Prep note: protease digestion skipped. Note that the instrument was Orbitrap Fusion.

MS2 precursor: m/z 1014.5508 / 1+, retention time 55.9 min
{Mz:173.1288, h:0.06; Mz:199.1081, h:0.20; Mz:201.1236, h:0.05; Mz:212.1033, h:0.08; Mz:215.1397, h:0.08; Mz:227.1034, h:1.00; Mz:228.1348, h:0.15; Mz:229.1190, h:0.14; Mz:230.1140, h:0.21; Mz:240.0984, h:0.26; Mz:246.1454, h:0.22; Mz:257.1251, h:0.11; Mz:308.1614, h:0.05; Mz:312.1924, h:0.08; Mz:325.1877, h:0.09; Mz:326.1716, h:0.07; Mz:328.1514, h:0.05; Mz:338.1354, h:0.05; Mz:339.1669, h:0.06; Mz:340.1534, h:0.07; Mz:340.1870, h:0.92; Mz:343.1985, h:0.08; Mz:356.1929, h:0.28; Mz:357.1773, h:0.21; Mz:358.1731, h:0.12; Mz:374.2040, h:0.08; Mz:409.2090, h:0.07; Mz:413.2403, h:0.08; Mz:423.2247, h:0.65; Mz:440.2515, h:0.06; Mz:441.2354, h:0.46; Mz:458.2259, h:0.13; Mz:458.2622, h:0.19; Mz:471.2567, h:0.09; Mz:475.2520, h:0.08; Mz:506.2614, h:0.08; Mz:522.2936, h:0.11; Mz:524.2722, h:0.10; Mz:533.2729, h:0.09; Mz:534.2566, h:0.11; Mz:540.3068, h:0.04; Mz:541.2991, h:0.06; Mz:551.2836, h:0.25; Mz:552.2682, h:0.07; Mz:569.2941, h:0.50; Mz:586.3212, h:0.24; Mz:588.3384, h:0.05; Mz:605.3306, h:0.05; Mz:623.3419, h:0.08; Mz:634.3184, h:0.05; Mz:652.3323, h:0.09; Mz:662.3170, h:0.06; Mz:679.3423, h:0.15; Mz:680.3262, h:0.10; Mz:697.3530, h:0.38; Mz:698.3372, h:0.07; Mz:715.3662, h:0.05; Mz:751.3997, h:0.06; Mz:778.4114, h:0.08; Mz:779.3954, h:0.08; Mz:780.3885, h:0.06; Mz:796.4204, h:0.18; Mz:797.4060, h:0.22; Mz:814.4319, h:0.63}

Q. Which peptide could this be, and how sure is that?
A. TVPELTQQV (high, 99%)

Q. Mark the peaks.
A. 173.1288 [a2], 201.1236 [b2], 228.1348 [y2-H2O], 246.1454 [y2], 356.1929 [y3-H2O], 374.2040 [y3], 409.2090 [b4-H2O], 458.2259 [y4-NH3], 475.2520 [y4], 522.2936 [b5-H2O], 540.3068 [b5], 588.3384 [y5], 623.3419 [b6-H2O], 751.3997 [b7-H2O], 796.4204 [y7-H2O], 797.4060 [y7-NH3], 814.4319 [y7]

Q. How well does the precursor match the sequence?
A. That is an error of +4.1 ppm, since the calculated m/z is 1014.5466.

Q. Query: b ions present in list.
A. b2 and b5.

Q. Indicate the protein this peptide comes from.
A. Tubulin beta chain (TUBB, P07437), residues 285 to 293.

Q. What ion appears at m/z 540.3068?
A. Peak at m/z 540.3068, assigned b5: the first 5 residues (TVPEL), charge 1+.